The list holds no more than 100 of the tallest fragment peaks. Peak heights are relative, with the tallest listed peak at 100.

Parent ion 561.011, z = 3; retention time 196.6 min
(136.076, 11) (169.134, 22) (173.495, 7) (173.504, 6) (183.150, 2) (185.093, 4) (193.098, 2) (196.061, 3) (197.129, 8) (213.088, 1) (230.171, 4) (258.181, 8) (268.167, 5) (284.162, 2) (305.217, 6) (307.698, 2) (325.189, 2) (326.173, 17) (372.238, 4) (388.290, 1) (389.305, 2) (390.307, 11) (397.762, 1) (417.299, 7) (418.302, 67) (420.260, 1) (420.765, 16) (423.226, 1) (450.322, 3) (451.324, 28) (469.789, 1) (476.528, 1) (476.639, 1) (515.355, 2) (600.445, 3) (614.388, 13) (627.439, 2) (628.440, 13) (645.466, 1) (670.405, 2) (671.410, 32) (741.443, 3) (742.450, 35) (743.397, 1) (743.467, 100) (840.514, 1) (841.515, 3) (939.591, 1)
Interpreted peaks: y1 = 451.324, y2 = 614.388, y2^2 = 307.698, y3 = 671.410, y4 = 742.450, y5 = 841.515, y6^2 = 469.789, b1 = 418.302, b2 = 515.355, b3 = 628.440, b4 = 743.467, b5 = 840.514, b6 = 939.591, a1 = 390.307, a3 = 600.445, int(PV-CO) = 169.134, int(DP-CO) = 185.093, int(PV) = 197.129, int(DP) = 213.088, int(PVA) = 268.167, int(PVAG) = 325.189, int(PLD) = 326.173, int(PLDP) = 423.226, immonium Y = 136.076, intact tag = 305.217
Leading candidate: (+304.21)-IPLDPVAGYK(+304.21)
ID confidence: 99%
PTMs: a TMTpro tag on the N-terminus and a TMTpro tag on K10
Formula: C67[13C]14H131N13[15N]4O20
Calculated mass: 1680.0107 Da
Share of listed intensity explained: 83%
Backbone bonds with an ion: 9 of 9
Taxon: Bos taurus
Termini: one end was not made by the enzyme

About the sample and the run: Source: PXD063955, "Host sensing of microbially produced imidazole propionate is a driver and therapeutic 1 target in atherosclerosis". Species of origin: Mus musculus. Digested with trypsin. Acquisition: HCD on Orbitrap Fusion.